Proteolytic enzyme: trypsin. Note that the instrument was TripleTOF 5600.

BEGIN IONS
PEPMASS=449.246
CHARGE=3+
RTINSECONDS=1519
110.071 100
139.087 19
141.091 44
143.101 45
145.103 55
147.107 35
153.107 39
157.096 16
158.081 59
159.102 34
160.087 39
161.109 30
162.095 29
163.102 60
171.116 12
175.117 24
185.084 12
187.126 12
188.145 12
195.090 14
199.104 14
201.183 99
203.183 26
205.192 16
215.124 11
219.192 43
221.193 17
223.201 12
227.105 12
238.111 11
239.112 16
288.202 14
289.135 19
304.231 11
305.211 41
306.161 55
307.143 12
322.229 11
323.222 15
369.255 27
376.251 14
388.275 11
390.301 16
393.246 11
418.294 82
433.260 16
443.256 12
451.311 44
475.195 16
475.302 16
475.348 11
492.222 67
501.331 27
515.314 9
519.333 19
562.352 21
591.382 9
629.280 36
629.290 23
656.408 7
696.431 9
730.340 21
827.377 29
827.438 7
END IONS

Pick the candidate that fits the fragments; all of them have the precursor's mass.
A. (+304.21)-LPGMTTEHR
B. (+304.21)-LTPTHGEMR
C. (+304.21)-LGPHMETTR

B, (+304.21)-LTPTHGEMR. b and y ions matched: 2 for A, 7 for B and 2 for C.

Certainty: 99%
Fragment assignments: {"110.071": "immonium H", "175.117": "y1", "289.135": "y2-NH3", "305.211": "tag ion", "306.161": "y2", "390.301": "a1", "418.294": "b1", "475.195": "y4-NH3", "492.222": "y4", "501.331": "b2-H2O", "629.280": "y5", "730.340": "y6", "827.377": "y7"}